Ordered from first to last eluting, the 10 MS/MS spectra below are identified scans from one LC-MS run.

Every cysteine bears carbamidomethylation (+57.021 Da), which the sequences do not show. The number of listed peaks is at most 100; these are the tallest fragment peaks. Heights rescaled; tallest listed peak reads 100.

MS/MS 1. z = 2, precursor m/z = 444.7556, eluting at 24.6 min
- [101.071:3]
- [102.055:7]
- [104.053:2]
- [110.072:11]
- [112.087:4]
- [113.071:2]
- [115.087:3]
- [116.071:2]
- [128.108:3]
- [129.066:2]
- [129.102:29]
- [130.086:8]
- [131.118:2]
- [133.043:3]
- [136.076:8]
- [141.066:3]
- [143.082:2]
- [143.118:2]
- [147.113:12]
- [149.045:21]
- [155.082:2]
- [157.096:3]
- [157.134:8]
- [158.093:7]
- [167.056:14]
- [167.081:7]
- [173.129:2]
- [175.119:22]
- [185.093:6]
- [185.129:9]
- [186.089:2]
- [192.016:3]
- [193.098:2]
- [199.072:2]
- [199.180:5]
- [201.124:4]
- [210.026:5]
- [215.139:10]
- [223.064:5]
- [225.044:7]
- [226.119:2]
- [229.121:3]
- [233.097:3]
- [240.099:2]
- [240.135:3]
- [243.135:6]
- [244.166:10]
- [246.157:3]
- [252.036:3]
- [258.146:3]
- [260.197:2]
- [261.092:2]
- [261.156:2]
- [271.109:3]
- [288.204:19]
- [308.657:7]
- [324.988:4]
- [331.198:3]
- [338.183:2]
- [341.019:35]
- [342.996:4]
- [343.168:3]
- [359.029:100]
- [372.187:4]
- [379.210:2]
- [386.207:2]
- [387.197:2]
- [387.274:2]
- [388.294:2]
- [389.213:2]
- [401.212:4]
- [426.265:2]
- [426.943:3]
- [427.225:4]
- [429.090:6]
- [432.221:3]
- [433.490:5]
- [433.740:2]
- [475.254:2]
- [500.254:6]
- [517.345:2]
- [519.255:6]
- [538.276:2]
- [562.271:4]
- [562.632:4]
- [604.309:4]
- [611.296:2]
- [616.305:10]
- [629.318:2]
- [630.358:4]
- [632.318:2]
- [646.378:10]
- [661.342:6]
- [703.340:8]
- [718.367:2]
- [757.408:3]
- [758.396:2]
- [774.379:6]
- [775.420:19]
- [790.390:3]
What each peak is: 102.055 is Imm-E | 129.102 is y1-18 | 130.086 is y1-17 | 147.113 is y1 | 215.139 is a2 | 243.135 is b2 | 260.197 is y2 | 379.210 is y6-18(2+) | 388.294 is y3 | 517.345 is y4 | 611.296 is b5-18 | 629.318 is b5 | 646.378 is y5 | 757.408 is y6-18 | 758.396 is y6-17 | 775.420 is y6
Hits:
#1 IEEEKLK	90%
Formula: C39H69N9O14 | Matched intensity: 19% | Bonds covered: 6 of 6 | Neutral mass: 887.497 Da | Residues the ladder does not order: none

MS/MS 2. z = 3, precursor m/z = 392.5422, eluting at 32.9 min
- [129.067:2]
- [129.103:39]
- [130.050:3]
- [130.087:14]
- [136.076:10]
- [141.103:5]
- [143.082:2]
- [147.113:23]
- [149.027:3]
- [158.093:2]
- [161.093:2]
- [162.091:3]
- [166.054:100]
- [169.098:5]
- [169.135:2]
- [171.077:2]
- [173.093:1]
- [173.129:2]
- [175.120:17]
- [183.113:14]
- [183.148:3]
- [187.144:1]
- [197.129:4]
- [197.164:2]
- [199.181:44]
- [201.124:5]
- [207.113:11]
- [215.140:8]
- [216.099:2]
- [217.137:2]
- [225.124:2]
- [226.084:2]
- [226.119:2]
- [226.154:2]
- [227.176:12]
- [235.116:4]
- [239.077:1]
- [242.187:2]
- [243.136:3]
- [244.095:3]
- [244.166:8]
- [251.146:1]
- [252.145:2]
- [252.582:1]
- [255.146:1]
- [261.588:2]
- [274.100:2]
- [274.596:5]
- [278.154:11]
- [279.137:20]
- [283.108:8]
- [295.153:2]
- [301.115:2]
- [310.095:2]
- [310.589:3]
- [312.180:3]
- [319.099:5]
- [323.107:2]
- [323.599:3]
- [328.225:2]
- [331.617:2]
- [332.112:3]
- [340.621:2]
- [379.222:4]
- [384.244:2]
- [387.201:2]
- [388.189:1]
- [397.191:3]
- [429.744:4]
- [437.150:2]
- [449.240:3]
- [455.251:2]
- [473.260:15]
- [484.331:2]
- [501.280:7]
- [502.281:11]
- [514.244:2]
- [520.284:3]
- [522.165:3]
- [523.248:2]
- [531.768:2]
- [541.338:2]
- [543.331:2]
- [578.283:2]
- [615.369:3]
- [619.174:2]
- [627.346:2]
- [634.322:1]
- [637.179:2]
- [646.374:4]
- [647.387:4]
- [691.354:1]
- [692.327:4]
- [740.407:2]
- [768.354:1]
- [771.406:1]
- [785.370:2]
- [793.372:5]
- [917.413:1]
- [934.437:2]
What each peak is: 129.103 is y1-18 | 130.087 is y1-17 | 147.113 is y1 | 242.187 is b2 | 243.136 is b4(2+) | 278.154 is y2 | 520.284 is y4 | 523.248 is y9-17(2+) | 531.768 is y9(2+) | 634.322 is y5 | 691.354 is y6 | 768.354 is b7-17 | 785.370 is b7 | 917.413 is y8-17 | 934.437 is y8
Hits:
#1 LKNEGNELMK	90%
Formula: C49H86N14O17S | Matched intensity: 19% | Bonds covered: 8 of 9 | Neutral mass: 1174.605 Da | Residues the ladder does not order: N3-E4

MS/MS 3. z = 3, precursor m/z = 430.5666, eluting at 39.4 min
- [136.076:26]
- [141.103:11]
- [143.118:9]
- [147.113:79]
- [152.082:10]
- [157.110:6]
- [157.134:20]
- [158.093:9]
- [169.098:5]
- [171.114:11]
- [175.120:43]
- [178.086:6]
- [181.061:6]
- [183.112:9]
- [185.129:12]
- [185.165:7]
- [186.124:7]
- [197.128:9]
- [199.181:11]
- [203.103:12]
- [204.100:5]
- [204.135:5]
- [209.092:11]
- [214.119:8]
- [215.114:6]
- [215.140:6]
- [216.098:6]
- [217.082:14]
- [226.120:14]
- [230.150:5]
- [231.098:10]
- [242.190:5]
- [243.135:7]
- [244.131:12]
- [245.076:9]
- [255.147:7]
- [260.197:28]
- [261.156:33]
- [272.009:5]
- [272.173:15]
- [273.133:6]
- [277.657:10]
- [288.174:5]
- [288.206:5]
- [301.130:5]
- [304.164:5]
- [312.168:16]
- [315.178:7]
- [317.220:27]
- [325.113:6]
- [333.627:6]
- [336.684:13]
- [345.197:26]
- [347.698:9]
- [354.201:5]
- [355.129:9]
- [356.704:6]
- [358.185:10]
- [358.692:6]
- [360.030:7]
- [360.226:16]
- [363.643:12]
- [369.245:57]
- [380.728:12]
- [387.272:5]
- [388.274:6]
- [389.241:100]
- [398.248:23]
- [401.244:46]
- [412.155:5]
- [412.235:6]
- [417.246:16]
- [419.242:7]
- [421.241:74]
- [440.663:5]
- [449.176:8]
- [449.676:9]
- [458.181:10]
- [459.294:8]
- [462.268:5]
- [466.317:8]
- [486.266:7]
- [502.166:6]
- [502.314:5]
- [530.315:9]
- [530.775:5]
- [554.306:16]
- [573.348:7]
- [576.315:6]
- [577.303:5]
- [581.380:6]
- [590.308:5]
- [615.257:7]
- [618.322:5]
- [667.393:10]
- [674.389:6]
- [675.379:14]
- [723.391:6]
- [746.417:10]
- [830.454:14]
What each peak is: 136.076 is Imm-Y | 157.110 is y1-18 | 158.093 is y1-17 | 175.120 is y1 | 230.150 is b2 | 277.657 is y4(2+) | 304.164 is y2 | 417.246 is y3 | 530.775 is y8(2+) | 554.306 is y4 | 667.393 is y5 | 830.454 is y6
Hits:
#1 TKTEYLHLER	90%
Formula: C57H92N16O18 | Matched intensity: 13% | Bonds covered: 7 of 9 | Neutral mass: 1288.678 Da | Residues the ladder does not order: T1-K2, T3-E4

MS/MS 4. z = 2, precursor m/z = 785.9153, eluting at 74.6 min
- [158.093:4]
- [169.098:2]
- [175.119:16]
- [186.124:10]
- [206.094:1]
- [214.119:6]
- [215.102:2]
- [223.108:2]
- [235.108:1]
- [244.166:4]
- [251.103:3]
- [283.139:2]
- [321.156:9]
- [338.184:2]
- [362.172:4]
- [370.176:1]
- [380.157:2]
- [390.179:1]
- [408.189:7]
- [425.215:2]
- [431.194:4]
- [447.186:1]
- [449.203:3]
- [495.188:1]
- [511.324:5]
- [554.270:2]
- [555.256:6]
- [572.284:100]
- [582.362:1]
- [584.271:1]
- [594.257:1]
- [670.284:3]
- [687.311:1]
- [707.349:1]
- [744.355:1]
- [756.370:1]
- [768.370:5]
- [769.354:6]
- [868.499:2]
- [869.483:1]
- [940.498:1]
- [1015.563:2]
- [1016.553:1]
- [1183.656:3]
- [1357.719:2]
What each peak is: 186.124 is a2 | 214.119 is b2 | 244.166 is y2 | 283.139 is b3-18 | 370.176 is b4-18 | 511.324 is y5 | 582.362 is y6 | 868.499 is y9 | 1015.563 is y10 | 1183.656 is y12 | 1357.719 is y14
Hits:
#1 NVSSPAFSAQAPGLPK	90%
Formula: C70H111N19O22 | Matched intensity: 16% | Bonds covered: 7 of 15 | Neutral mass: 1569.816 Da | Residues the ladder does not order: N1-V2, P5-A6, S8-Q10, P12-L14, P15-K16

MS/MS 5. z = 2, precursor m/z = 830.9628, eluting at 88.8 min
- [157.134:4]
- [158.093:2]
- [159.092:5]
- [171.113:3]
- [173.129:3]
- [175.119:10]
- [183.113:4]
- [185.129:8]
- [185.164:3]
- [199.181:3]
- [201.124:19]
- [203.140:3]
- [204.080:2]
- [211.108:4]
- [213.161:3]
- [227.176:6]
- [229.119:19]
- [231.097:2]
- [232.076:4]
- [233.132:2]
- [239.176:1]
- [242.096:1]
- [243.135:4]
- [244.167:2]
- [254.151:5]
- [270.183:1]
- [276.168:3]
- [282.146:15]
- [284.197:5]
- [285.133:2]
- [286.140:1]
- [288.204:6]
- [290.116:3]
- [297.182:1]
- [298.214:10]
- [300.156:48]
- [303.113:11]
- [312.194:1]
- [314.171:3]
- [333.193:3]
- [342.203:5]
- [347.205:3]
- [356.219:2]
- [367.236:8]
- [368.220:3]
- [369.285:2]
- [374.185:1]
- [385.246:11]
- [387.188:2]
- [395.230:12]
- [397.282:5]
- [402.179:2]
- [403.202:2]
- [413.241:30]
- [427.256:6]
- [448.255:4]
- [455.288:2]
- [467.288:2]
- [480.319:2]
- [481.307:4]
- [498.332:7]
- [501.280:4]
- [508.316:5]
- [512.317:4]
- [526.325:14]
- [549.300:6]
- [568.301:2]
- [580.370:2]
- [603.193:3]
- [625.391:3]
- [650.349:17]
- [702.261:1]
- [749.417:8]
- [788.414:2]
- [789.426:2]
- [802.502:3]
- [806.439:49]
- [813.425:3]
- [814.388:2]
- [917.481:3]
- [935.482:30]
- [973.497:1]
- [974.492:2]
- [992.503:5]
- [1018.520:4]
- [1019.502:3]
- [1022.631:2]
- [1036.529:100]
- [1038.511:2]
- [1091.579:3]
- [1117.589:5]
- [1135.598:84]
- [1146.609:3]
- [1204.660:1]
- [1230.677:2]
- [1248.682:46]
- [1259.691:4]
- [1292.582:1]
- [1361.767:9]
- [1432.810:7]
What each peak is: 157.134 is AL-28 internal | 158.093 is y1-17 | 171.113 is VA internal | 175.119 is y1 | 185.129 is AL internal | 185.164 is LV-28 internal | 199.181 is LL-28 internal | 201.124 is a2 | 211.108 is b2-18 | 213.161 is LV internal | 227.176 is LL internal | 229.119 is b2 | 231.097 is TE internal | 276.168 is y2 | 282.146 is b3-18 | 284.197 is VAL internal | 286.140 is EGV internal | 298.214 is ALL internal | 300.156 is b3 | 347.205 is y3 | 385.246 is a4 | 387.188 is VTEG internal | 395.230 is b4-18 | 397.282 is VALL internal | 413.241 is b4 | 448.255 is y4 | 498.332 is a5 | 508.316 is b5-18 | 526.325 is b5 | 549.300 is y5 | 568.301 is y11(2+) | 625.391 is b6 | 650.349 is y6 | 749.417 is y7 | 806.439 is y8 | 935.482 is y9 | 1018.520 is y10-18 | 1019.502 is y10-17 | 1036.529 is y10 | 1117.589 is y11-18 | 1135.598 is y11 | 1230.677 is y12-18 | 1248.682 is y12 | 1361.767 is y13 | 1432.810 is y14
Hits:
#1 EVALLVTEGVTTTATR	99%
Formula: C71H125N19O26 | Matched intensity: 80% | Bonds covered: 14 of 15 | Neutral mass: 1659.911 Da | Residues the ladder does not order: E1-V2

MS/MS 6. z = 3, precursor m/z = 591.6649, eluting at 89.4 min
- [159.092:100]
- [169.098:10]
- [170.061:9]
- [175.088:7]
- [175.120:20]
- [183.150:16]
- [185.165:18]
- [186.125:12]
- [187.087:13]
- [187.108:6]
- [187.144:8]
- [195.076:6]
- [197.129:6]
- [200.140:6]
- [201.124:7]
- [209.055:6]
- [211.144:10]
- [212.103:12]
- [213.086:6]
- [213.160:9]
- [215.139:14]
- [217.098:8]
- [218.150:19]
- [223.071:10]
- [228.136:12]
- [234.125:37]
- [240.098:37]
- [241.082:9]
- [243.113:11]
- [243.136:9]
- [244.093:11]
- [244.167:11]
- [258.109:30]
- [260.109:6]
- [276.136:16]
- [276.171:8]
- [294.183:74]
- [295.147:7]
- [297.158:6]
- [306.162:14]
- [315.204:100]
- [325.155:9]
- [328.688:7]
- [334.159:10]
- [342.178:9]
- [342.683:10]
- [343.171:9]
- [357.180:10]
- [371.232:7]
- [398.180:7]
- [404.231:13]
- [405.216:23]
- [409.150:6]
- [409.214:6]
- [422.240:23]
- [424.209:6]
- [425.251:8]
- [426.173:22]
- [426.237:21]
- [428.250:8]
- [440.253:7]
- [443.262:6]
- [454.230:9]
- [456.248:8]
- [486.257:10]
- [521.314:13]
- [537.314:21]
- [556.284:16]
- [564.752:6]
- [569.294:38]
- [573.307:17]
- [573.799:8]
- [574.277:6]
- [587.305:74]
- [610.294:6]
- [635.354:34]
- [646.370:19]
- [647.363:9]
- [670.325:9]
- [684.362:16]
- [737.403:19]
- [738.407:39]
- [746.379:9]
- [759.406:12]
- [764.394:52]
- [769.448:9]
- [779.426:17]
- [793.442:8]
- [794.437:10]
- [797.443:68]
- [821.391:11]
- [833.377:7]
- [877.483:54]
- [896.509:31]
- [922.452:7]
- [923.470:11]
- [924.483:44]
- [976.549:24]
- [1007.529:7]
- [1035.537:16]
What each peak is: 276.171 is y2-18 | 294.183 is y2 | 342.178 is NVQ internal | 342.683 is b6(2+) | 357.180 is LEN internal | 371.232 is b3 | 404.231 is y3-18 | 405.216 is y3-17 | 422.240 is y3 | 456.248 is VLEN internal | 486.257 is b4 | 521.314 is y4 | 569.294 is b5-18 | 587.305 is b5 | 635.354 is y5 | 684.362 is b6 | 746.379 is y6-18 | 764.394 is y6 | 769.448 is a7 | 779.426 is b7-18 | 797.443 is b7 | 877.483 is y7 | 896.509 is b8 | 976.549 is y8
Hits:
#1 KLEDTPIVLENVQFK	99%
Formula: C81H133N19O25 | Matched intensity: 36% | Bonds covered: 11 of 14 | Neutral mass: 1771.973 Da | Residues the ladder does not order: K1-E3, F14-K15

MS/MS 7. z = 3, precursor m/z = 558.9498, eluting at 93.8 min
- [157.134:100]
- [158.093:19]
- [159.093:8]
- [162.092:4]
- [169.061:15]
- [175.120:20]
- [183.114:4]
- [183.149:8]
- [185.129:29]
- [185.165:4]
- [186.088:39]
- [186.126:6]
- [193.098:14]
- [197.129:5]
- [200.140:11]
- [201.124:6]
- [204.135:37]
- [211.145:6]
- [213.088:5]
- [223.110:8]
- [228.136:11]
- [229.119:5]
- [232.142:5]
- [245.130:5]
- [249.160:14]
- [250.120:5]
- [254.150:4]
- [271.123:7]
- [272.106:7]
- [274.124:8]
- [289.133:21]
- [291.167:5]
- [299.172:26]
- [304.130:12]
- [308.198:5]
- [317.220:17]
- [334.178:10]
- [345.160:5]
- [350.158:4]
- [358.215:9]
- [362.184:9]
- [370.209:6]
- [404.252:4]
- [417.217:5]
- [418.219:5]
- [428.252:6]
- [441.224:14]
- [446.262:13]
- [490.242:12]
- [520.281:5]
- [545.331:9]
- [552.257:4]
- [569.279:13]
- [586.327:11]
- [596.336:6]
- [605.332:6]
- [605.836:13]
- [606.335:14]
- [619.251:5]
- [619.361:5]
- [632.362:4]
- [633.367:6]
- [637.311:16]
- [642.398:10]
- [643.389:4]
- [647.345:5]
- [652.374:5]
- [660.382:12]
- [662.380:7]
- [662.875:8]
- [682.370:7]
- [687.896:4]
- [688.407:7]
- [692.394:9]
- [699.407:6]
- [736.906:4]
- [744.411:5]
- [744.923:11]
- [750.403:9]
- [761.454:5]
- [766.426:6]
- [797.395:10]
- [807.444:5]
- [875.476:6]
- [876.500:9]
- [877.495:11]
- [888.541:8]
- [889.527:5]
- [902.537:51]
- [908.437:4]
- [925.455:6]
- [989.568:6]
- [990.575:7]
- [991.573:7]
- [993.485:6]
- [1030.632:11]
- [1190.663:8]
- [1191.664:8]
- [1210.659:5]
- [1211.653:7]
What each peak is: 158.093 is y1-17 | 175.120 is y1 | 197.129 is a2 | 345.160 is b3-17 | 362.184 is b3 | 441.224 is y3 | 490.242 is b4 | 552.257 is y4-17 | 569.279 is y4 | 637.311 is b5 | 682.370 is y5 | 750.403 is b6 | 797.395 is y6 | 908.437 is y7-17 | 925.455 is y7 | 993.485 is b8
Hits:
#1 (pyro)-QLHQFLQDLQHER	99%
Formula: C74H111N23O22 | Matched intensity: 16% | Bonds covered: 9 of 12 | Neutral mass: 1673.828 Da | Residues the ladder does not order: Q1-H3, H11-E12
Further peaks fit a co-eluting peptide: ALNALCKPLFVELGK (3+), giving 185.129 is b2 | 204.135 is y2 | 299.172 is b3 | 317.220 is y3 | 370.209 is b4 | 446.262 is y4 | 545.331 is y5 | 902.537 is y8 | 1030.632 is y9 | 1190.663 is y10

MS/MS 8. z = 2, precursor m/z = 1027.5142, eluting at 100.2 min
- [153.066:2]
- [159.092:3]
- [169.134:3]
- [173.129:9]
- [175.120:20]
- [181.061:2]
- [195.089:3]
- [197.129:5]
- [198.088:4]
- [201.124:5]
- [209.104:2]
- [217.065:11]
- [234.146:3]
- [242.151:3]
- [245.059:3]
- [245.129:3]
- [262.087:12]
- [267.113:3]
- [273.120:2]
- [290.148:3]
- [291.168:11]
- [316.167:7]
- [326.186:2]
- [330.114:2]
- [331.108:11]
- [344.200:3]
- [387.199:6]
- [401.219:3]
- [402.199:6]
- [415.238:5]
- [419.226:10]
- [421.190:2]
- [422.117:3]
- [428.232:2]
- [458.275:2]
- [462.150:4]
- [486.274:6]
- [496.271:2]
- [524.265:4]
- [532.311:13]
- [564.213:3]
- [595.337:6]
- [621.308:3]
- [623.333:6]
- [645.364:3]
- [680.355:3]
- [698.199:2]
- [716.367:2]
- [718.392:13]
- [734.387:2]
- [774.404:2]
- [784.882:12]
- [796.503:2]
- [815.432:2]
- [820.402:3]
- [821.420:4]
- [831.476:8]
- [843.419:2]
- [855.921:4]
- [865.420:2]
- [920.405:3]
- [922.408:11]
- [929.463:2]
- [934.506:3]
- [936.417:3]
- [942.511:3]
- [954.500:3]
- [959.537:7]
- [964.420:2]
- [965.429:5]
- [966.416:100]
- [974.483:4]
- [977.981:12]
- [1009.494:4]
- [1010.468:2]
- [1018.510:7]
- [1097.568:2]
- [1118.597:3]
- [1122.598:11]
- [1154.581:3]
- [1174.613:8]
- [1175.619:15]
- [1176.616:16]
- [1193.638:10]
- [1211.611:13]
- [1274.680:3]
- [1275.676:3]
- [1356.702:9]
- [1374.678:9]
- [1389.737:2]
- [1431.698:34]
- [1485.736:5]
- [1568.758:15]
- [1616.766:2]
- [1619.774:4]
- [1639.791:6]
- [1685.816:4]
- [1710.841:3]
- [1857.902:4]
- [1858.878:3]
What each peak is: 169.134 is a2 | 175.120 is y1 | 197.129 is b2 | 273.120 is y2-17 | 290.148 is y2 | 316.167 is PFA internal | 326.186 is b3-18 | 344.200 is b3 | 415.238 is b4 | 421.190 is y3 | 458.275 is a5 | 486.274 is b5 | 524.265 is PFAAH internal | 595.337 is a6 | 621.308 is y5 | 623.333 is b6 | 680.355 is b7 | 734.387 is y6 | 784.882 is y14(2+) | 820.402 is y15(2+) | 821.420 is y7 | 843.419 is b8 | 855.921 is y16(2+) | 929.463 is y17(2+) | 934.506 is y8 | 977.981 is y18(2+) | 1018.510 is precursor-18(2+) | 1097.568 is y9 | 1154.581 is y10 | 1211.611 is y11 | 1374.678 is y12 | 1431.698 is y13 | 1568.758 is y14 | 1639.791 is y15 | 1710.841 is y16 | 1857.902 is y17
Hits:
#1 VPFAAHGYGGYLSLSIMDR	99%
Formula: C94H140N24O26S | Matched intensity: 35% | Bonds covered: 17 of 18 | Neutral mass: 2053.014 Da | Residues the ladder does not order: S15-I16
Further peaks fit a co-eluting peptide: M(ox)NCM(ox)EYAYQLWLQGSK (2+), giving 234.146 is y2 | 262.087 is b2 | 291.168 is y3 | 419.226 is y4 | 422.117 is b3 | 532.311 is y5 | 698.199 is b5 | 718.392 is y6 | 831.476 is y7 | 959.537 is y8 | 1122.598 is y9 | 1193.638 is y10 | 1356.702 is y11 | 1485.736 is y12

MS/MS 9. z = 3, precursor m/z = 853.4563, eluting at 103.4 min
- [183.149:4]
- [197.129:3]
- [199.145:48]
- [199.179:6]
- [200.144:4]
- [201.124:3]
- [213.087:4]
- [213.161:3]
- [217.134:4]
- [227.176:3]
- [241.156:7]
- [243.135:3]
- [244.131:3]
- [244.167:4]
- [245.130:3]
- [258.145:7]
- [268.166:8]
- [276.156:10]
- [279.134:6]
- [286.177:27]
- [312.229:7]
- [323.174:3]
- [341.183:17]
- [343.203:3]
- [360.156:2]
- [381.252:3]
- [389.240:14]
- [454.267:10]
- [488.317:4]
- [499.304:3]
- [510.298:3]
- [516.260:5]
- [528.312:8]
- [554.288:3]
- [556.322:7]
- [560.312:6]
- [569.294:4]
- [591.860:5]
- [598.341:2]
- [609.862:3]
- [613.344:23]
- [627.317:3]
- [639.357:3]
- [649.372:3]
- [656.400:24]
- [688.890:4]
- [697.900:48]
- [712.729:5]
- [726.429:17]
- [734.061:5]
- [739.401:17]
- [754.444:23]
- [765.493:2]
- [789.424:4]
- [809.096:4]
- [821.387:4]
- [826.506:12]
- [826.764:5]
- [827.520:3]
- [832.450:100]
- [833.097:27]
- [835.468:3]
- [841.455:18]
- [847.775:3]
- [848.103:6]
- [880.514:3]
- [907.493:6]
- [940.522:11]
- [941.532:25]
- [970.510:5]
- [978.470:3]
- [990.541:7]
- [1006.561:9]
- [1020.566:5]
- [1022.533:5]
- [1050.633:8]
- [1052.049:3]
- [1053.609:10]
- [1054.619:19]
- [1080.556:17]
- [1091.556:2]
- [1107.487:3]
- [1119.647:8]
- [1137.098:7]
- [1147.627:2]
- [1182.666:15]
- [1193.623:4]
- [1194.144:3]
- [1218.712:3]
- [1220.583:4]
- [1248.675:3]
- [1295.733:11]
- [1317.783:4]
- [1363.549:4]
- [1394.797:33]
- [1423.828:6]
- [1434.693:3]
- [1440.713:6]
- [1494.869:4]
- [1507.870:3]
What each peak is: 268.166 is b3-18 | 286.177 is b3 | 381.252 is b4-18 | 499.304 is y4 | 556.322 is y5 | 613.344 is y6 | 726.429 is y7 | 841.455 is y8 | 847.775 is precursor-17(3+) | 848.103 is precursor-17(3+) 13C | 940.522 is y9 | 970.510 is y18(2+) | 1052.049 is y19(2+) | 1053.609 is y10 | 1080.556 is y20(2+) | 1137.098 is y21(2+) | 1295.733 is y12 | 1423.828 is y13 | 1494.869 is y14
Hits:
#1 TALLGYSDDQAKLELVDIGGPINR	99%
Formula: C112H184N30O38 | Matched intensity: 21% | Bonds covered: 14 of 23 | Neutral mass: 2557.347 Da | Residues the ladder does not order: T1-L3, S7-Q10, L13-E14, P21-R24

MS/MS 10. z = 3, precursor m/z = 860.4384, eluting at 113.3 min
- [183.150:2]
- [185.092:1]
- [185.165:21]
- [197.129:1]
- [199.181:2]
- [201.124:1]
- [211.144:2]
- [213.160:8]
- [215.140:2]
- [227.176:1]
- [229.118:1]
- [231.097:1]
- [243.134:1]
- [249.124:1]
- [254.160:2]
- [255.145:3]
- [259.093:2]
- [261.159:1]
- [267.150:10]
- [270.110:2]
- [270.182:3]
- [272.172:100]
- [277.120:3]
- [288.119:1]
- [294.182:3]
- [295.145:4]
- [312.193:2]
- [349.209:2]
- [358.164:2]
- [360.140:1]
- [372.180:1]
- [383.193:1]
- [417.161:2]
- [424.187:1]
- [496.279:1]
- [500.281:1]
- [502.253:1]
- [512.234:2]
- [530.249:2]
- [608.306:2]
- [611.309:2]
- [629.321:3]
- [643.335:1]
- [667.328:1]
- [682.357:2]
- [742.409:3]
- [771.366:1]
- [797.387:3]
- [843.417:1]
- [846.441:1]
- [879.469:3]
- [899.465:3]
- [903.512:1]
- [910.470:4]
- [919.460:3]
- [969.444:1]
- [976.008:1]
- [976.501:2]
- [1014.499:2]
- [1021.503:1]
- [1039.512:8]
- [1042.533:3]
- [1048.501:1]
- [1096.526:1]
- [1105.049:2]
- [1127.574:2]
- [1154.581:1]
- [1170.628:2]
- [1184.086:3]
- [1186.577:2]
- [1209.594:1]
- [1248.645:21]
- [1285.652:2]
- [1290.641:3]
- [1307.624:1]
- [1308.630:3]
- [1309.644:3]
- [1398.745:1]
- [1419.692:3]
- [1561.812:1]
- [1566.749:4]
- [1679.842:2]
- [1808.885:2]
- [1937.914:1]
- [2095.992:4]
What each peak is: 185.165 is a2 | 201.124 is LD-28 internal | 213.160 is b2 | 215.140 is EL-28 internal | 229.118 is LD internal | 231.097 is TE internal | 243.134 is EL internal | 249.124 is FE-28 internal | 255.145 is y2-17 | 259.093 is EE internal | 261.159 is LF internal | 270.110 is GTE-18 internal | 270.182 is b3 | 272.172 is y2 | 277.120 is FE internal | 288.119 is GTE internal | 358.164 is ELD internal | 360.140 is TEE internal | 372.180 is EEL internal | 417.161 is GTEE internal | 500.281 is b5 | 611.309 is b6-18 | 629.321 is b6 | 643.335 is y10(2+) | 742.409 is b7 | 879.469 is y7 | 910.470 is y14-18(2+) | 919.460 is b15(2+) | 976.008 is b16(2+) | 1042.533 is y8 | 1096.526 is y17-17(2+) | 1105.049 is y17(2+) | 1154.581 is b19(2+) | 1170.628 is y9 | 1184.086 is y19(2+) | 1285.652 is y10 | 1398.745 is y11 | 1561.812 is y12
Hits:
#1 VLGTEELFEYLDKYHIELDPR	99%
Formula: C119H179N27O37 | Matched intensity: 61% | Bonds covered: 15 of 20 | Neutral mass: 2578.293 Da | Residues the ladder does not order: V1-L2, F8-E9, E17-D19, P20-R21

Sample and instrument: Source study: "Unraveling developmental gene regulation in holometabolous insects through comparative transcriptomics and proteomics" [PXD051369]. The sample was sourced from Bombyx mori. Recorded for this sample: material: whole animal; time: pupa, day 3 post-pupation; stage: pupa. The peptides result from digestion with trypsin. Recorded with HCD fragmentation (instrument: Orbitrap Exploris 480).